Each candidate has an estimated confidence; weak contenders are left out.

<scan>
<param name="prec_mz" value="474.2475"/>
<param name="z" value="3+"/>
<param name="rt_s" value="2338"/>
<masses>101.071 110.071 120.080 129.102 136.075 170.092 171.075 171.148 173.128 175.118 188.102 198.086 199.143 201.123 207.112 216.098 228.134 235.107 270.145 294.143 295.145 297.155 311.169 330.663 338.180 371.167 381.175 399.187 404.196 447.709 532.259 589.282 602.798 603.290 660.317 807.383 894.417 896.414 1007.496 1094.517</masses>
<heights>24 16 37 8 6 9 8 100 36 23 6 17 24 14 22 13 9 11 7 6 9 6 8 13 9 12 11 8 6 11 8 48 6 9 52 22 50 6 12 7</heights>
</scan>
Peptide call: VVQSISFAGGHYR
Chance of being right: 99%
Next best: none
Mods: none
Matched intensity: 87%
Bond coverage: 10 of 12
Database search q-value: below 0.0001
Protein: Phosphoribosylamine--glycine ligase (purD, A0A0K2GC88)
Residues: 400-412
Precursor neutral mass: 1419.721 Da
Order not fixed by the main ion series: G10-H11
Annotation: 171.148 a2, 660.317 y6, 894.417 y8, 589.282 y5, 120.080 imm. F, 173.128 int. SI-28, 101.071 imm. Q, 199.143 b2, 175.118 y1, 207.112 int. SF-28, 807.383 y7, 198.086 int. QS-18, 110.071 imm. H, 201.123 int. SI, 216.098 int. QS, 330.663 y6(2+), 1007.496 y9, 447.709 y8(2+), 235.107 int. SF, 338.180 y2, 295.145 y5(2+), 603.290 y11-17(2+), 228.134 int. VQ, 532.259 y4, 1094.517 y10, 136.075 imm. Y, 188.102 int. QS-28, 404.196 y7(2+), 602.798 y11-18(2+)

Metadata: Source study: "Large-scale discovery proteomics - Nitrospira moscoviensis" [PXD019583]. Sample organism: Nitrospira moscoviensis. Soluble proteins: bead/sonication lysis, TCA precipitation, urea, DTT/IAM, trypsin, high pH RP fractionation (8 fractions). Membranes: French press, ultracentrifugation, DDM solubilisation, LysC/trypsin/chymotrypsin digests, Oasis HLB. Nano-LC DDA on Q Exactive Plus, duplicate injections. Recorded for this sample: run type: fraction series; strain: M-1; genome: NZ_CP011801.1; material: cells; medium: NOB mineral salts medium with nitrite; setting: membrane bioreactor, steady state; extract: soluble protein fraction, high pH reversed-phase fractionated; fraction: high pH fraction 6. Digestion: trypsin.